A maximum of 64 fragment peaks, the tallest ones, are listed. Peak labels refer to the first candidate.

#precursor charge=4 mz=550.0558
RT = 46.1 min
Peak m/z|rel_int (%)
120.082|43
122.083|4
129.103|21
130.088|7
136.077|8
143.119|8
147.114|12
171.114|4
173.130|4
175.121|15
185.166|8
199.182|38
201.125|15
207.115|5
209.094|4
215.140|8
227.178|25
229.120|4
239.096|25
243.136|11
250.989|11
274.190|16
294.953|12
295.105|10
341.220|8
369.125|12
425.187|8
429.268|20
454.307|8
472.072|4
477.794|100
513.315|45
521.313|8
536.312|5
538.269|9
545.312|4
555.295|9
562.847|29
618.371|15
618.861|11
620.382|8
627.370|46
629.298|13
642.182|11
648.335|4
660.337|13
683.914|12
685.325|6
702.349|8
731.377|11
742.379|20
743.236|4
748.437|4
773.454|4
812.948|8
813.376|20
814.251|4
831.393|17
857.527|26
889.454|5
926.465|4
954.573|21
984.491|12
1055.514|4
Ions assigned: [(120.08, "F immonium"), (143.12, "internal VA-CO"), (171.11, "internal VA"), (173.13, "internal SI-CO"), (175.12, "y1"), (201.13, "internal SI"), (209.09, "b2-NH3"), (215.14, "internal IE-CO"), (229.12, "internal EV"), (243.14, "internal IE"), (274.19, "y2"), (429.27, "y7²⁺"), (477.79, "y8²⁺"), (513.32, "y9²⁺"), (555.30, "b5-H2O"), (562.85, "y10²⁺"), (618.37, "y11-H2O²⁺"), (618.86, "y11-NH3²⁺"), (627.37, "y11²⁺"), (683.91, "y12²⁺"), (685.33, "b6-NH3"), (702.35, "b6"), (748.44, "y13²⁺"), (812.95, "y14²⁺"), (813.38, "b7-H2O"), (831.39, "b7"), (857.53, "y7"), (926.47, "b8-H2O"), (954.57, "y8"), (1055.51, "b9-H2O")]
Sequence: QPFSIEEIEVAPPKTKEVR 0.99
Elemental formula: C99H161N25O31
Theoretical neutral mass: 2196.1790 Da
Error: +6.8 ppm
Bond coverage: 10 of 18
From protein: All-trans-retinol dehydrogenase [NAD(+)] ADH7 (ADH7, P40394)
Organism: Homo sapiens
Order taken from the database: Q1-I5, P13-E17

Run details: Derived from Homo sapiens. Proteolytic enzyme: trypsin. Fragmentation technique: HCD.